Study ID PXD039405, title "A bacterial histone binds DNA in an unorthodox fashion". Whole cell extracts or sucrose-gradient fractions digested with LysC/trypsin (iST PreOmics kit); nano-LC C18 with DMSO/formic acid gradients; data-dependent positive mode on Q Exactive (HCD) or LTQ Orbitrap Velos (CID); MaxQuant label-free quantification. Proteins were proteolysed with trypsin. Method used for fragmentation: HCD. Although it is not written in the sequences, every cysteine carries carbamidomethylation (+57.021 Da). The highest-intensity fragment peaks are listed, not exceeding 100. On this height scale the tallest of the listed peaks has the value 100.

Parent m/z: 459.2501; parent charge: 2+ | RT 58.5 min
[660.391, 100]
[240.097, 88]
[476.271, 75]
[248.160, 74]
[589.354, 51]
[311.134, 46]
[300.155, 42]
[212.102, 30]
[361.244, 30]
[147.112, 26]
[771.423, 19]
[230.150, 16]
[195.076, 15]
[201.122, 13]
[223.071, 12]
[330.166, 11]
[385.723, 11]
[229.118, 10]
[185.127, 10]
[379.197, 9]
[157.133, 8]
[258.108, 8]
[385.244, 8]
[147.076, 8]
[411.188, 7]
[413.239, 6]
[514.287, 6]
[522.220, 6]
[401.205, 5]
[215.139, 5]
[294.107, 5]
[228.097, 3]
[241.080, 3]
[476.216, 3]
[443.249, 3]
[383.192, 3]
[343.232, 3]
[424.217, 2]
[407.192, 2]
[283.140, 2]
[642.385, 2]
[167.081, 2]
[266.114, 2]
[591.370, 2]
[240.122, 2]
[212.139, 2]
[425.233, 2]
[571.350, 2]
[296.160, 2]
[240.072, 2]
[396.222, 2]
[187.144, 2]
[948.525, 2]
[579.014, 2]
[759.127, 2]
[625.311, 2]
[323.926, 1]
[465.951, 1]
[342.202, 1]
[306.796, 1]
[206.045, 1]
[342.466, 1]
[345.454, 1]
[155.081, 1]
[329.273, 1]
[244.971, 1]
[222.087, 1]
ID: EQALDITK (toss-up); or EQALDLTK (toss-up)
The I/L forms fit the peaks equally well.
Measured neutral mass: 916.486 Da
Matched peaks for the first candidate: 147.112 -> y1 | 157.133 -> internal-AL-CO | 185.127 -> internal-AL | 187.144 -> internal-IT-CO | 201.122 -> internal-LD-CO | 215.139 -> internal-IT | 229.118 -> internal-LD | 230.150 -> y2-H2O | 240.097 -> b2-H2O | 241.080 -> b2-NH3 | 248.160 -> y2 | 258.108 -> b2 | 300.155 -> internal-ALD | 311.134 -> b3-H2O | 330.166 -> internal-DIT | 342.202 -> internal-LDI | 343.232 -> y3-H2O | 361.244 -> y3 | 385.723 -> y7-H2O^2+ | 413.239 -> internal-ALDI | 424.217 -> b4-H2O | 443.249 -> internal-LDIT | 476.271 -> y4 | 589.354 -> y5 | 642.385 -> y6-H2O | 660.391 -> y6 | 771.423 -> y7-NH3